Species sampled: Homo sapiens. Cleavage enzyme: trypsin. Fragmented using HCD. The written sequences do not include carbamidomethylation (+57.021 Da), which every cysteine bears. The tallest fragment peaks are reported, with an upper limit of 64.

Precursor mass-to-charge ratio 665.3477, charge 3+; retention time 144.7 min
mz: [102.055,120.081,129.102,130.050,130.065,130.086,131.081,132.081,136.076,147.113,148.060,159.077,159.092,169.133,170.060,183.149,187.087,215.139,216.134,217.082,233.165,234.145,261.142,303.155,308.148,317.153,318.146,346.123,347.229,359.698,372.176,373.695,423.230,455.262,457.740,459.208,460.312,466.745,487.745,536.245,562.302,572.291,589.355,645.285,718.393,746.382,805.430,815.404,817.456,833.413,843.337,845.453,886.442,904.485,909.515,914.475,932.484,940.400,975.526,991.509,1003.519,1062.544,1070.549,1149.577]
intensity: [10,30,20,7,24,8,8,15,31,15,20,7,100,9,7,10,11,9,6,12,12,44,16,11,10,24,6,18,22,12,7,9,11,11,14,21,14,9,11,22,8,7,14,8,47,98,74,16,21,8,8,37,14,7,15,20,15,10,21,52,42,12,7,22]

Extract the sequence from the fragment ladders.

The precursor's neutral mass is 1993.021 Da, given m/z 665.3477 and charge 3+.

y-ion series, C-terminus onward, starting at 19.018 (water plus a proton):
y1 147.113: +128.095 = K
y2 234.145: +87.032 = S
y3 347.229: +113.084 = L/I
y4 460.312: +113.083 = L/I
y5 589.355: +129.043 = E
y6 718.393: +129.038 = E
y7 805.430: +87.037 = S
y8 991.509: +186.079 = W
y9 1062.544: +71.035 = A
y10 1149.577: +87.033 = S
End of the y ladder to MH+: 844.45 = an unread stretch

b series (read from the N-terminus; start 1.007, a proton):
b? 536.245: +535.238 = an unread stretch
b? 746.382: +210.137 = possibly L/I + P (order not shown)
b? 845.453: +99.071 = V
b? 932.484: +87.031 = S
b? 1003.519: +71.035 = A

That gives [gap 535.238][gap 210.137]VSAWSEELLSK; these steps do not settle the rest. I and L are not distinguished.

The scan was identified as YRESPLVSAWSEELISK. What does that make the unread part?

YRES accounts for the 535.238 gap (calc. 535.239).
PL accounts for the 210.137 gap (calc. 210.137).
Whole peptide: calculated 1993.016 Da, measured 1993.021.

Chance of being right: 0.99
Fragment matches:
159.092 imm(W)
746.382 b6
805.430 y7
991.509 y8
718.393 y6
234.145 y2
1003.519 b9
845.453 b7
136.076 imm(Y)
317.153 b5 2+
1149.577 y10
536.245 b4
347.229 y3
975.526 a9
817.456 a7
459.208 int(SEEL)
914.475 b8-H2O
129.102 y1-H2O
346.123 int(SEE)
815.404 b14-H2O 2+
147.113 y1
932.484 b8
460.312 y4
589.355 y5
457.740 b8-H2O 2+
1062.544 y9
217.082 int(ES)
487.745 y8-NH3 2+
423.230 b7 2+
308.148 b5-H2O 2+
102.055 imm(E)
466.745 b8 2+
373.695 b6 2+
131.081 int(SA-CO)
130.086 y1-NH3
159.077 int(SA)
904.485 a8
372.176 int(EEL)
216.134 y2-H2O